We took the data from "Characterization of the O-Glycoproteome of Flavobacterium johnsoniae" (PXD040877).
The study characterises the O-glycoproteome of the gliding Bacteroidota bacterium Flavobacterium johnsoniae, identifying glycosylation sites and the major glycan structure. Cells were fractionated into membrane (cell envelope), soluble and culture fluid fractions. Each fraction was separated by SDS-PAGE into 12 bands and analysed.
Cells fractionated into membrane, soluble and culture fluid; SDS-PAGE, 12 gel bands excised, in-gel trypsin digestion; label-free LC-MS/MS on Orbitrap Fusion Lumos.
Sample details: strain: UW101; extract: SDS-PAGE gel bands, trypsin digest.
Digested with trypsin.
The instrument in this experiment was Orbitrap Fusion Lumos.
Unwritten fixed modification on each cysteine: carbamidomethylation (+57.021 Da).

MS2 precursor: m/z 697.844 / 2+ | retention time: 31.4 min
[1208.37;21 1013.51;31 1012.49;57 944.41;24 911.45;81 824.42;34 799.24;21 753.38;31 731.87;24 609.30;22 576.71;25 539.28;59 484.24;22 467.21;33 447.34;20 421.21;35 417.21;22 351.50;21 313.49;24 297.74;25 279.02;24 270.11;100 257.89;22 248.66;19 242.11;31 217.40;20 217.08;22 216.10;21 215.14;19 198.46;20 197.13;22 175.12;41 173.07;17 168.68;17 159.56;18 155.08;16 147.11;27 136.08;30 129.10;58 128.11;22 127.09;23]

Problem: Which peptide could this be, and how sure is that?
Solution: (+26.02)-QDLTSADVTQYK
Assignment confidence: highly likely

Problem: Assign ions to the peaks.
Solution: 270.11 b2, 911.45 y8, 539.28 y4, 129.10 y1-H2O, 1012.49 y9, 421.21 y3-NH3, 824.42 y7, 467.21 b4-NH3, 242.11 a2, 753.38 y6, 136.08 imm. Y, 147.11 y1, 127.09 a1, 484.24 b4, 197.13 internal LT-H2O, 215.14 internal LT, 155.08 b1

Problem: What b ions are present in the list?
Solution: b1, b2 and b4.

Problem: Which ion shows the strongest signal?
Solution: Peak m/z 270.11 -> b2: the first 2 residues (QD), charge 1+.